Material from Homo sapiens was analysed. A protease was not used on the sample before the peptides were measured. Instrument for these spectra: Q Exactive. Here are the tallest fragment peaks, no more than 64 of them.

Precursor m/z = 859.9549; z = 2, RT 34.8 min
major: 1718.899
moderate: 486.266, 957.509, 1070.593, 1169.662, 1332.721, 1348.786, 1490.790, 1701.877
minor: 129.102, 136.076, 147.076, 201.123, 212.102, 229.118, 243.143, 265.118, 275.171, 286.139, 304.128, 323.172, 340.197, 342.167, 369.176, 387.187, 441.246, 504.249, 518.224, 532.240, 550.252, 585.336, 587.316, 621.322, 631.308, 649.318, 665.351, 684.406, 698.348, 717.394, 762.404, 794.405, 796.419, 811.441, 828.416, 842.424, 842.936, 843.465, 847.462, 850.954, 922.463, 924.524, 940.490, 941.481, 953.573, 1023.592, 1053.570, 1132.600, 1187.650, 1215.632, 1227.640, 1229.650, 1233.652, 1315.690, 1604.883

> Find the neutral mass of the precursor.
Computed: 1717.895 Da. Method: (m/z − 1.00728) × 2.

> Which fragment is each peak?
147.076 [y1 +Q]; 275.171 [y2 +K]; 486.266 [y4 +PN]; 587.316 [y5 +T]; 843.465 [y7 +KQ]; 957.509 [y8 +N]; 1070.593 [y9 +I]; 1169.662 [y10 +V]; 585.336 [y10^2]; 1332.721 [y11 +Y]; 717.394 [y12^2 +T]; 1490.790 [y13 +G]; 229.118 [b2 +DL]; 286.139 [b3 +G]; 387.187 [b4 +T]; 550.252 [b5 +Y]; 649.318 [b6 +V]; 762.404 [b7 +I]; 1132.600 [b10 +NKQ]; 1233.652 [b11 +T]; 698.348 [y6-NH3]; 940.490 [y8-NH3]; 1053.570 [y9-NH3]; 1315.690 [y11-NH3]; 369.176 [b4-H2O]; 532.240 [b5-H2O]; 631.308 [b6-H2O]; 1215.632 [b11-H2O]; 201.123 [a2]; 621.322 [a6]; 850.954 [precursor-H2O^2]; 1718.899 [precursor]; 212.102 [int(PN)]; 243.143 [int(NK)]; 265.118 [int(TY)]; 340.197 [int(PNK)]; 441.246 [int(TPNK)]; 136.076 [Y immonium]

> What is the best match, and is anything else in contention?
DLGTYVINKQTPNKQ
Assignment confidence: secure

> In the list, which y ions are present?
y1, y2, y4, y5, y7, y8, y9, y10, y11, y12 and y13.

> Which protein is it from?
Frataxin, mitochondrial (FXN, Q16595), residues 139 to 153.